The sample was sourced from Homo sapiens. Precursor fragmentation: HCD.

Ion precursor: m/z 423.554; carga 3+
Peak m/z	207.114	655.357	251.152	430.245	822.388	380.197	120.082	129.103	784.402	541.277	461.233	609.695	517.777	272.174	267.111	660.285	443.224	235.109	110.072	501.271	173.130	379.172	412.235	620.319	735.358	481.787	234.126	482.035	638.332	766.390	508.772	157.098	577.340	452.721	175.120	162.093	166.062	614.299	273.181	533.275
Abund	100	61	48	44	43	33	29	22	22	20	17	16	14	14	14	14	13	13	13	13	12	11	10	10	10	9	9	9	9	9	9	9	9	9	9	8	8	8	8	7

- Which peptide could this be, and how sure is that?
  SFLHEPQGTPR (confident, 99%)

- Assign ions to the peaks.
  [(175.120, "y1"), (272.174, "y2"), (430.245, "y4"), (655.357, "y6"), (784.402, "y7"), (461.233, "y8^2"), (517.777, "y9^2"), (235.109, "b2"), (614.299, "b5"), (412.235, "y4-H2O"), (541.277, "y5-NH3"), (638.332, "y6-NH3"), (766.390, "y7-H2O"), (452.721, "y8-NH3^2"), (508.772, "y9-H2O^2"), (234.126, "b4-H2O^2"), (822.388, "b7-NH3"), (207.114, "a2"), (251.152, "internal LH"), (267.111, "internal HE"), (380.197, "internal LHE"), (110.072, "immonium H"), (120.082, "immonium F")]

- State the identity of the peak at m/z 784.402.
  At m/z 784.402: y7, corresponding to the last 7 residues (EPQGTPR), charge 1+.